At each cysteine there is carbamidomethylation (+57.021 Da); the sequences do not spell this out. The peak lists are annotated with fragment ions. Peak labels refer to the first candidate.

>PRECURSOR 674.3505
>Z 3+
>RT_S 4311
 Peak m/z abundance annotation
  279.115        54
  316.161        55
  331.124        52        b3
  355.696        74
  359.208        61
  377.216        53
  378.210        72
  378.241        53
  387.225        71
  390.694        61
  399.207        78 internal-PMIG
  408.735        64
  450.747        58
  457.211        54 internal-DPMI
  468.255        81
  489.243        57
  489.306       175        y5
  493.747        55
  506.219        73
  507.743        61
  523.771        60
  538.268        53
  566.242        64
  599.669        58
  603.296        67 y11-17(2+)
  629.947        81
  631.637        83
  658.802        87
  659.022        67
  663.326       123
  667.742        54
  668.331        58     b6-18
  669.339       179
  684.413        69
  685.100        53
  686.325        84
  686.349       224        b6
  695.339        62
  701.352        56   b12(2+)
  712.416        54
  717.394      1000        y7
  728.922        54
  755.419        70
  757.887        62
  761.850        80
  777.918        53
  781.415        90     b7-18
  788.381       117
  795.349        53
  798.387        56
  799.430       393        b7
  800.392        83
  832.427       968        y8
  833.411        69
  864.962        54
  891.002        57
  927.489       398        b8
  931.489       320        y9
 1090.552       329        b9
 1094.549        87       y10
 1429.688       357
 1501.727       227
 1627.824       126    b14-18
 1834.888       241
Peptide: TDNKNLIQYVDPMIGTAK
How sure: 99%
Other possibilities: -
Formula: C88H145N23O29S
Calculated mass: 2020.0299 Da
Precursor mass error: -0.1 ppm
Explained intensity: 54%
Bond coverage: 9 of 17
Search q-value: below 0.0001
Protein match: Alpha-1,2-mannosidase, putative (SAMN05444388_105105, A0A1M5NS02)
Protein's organism: Flavobacterium johnsoniae
Order taken from the database: T1-N3, K4-L6, I14-K18

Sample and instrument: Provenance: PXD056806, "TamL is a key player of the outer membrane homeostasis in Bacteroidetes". The material is from Flavobacterium johnsoniae. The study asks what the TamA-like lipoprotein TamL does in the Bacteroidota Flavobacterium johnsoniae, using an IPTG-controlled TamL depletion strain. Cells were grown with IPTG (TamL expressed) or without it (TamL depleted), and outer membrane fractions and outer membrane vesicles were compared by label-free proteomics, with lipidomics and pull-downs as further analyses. Sample conditions: medium: CYE medium. The proteins had been digested by trypsin. MS instrument: timsTOF Pro.